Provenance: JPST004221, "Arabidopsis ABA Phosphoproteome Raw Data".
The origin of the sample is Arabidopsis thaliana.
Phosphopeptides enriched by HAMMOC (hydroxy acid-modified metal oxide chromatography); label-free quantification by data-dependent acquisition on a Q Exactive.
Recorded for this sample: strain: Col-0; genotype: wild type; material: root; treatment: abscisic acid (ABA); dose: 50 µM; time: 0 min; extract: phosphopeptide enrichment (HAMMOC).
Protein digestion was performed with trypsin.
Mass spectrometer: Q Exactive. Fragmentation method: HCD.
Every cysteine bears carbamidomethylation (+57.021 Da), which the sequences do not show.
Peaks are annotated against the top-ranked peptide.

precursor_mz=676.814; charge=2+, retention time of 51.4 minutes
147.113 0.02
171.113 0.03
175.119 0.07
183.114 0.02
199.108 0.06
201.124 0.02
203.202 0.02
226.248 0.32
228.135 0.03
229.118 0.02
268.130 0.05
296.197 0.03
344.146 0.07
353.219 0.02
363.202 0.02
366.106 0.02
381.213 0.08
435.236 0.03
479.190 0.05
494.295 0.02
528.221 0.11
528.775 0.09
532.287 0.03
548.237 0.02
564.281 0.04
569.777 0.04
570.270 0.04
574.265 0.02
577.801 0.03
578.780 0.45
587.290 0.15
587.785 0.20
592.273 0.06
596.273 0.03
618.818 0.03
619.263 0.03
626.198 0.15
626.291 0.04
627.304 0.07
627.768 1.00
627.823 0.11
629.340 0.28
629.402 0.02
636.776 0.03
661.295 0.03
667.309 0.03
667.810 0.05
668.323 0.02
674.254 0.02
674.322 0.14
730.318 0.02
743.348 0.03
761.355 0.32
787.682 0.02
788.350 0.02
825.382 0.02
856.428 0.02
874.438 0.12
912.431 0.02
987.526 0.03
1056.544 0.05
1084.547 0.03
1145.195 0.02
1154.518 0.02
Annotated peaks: 761.36 (y8), 587.29 (y6), 674.32 (y7), 874.44 (y9), 627.82 (prec-H3PO4++), 528.78 (y11-H3PO4++), 381.21 (b4-H3PO4), 175.12 (y1), 592.27 (b5), 199.11 (b2), 268.13 (b3-H3PO4), 667.81 (prec-H2O++), 1056.54 (y11-H3PO4), 479.19 (b4), 564.28 (a5), 626.29 (y12++), 171.11 (a2), 743.35 (y8-H2O), 661.30 (b6-H2O), 987.53 (y10), 366.11 (b3), 1154.52 (y11), 494.30 (b5-H3PO4), 856.43 (y9-H2O), 574.27 (b5-H2O)
Likeliest peptide: TPS[Phospho]LLSSPGNSGR (99%)
PTMs: phosphorylation on S3
Elemental formula: C52H90N17O23P
Monoisotopic mass: 1351.6133 Da
Explained intensity: 33%
Observed mass: 1351.613 Da
Order taken from the database: P8-G12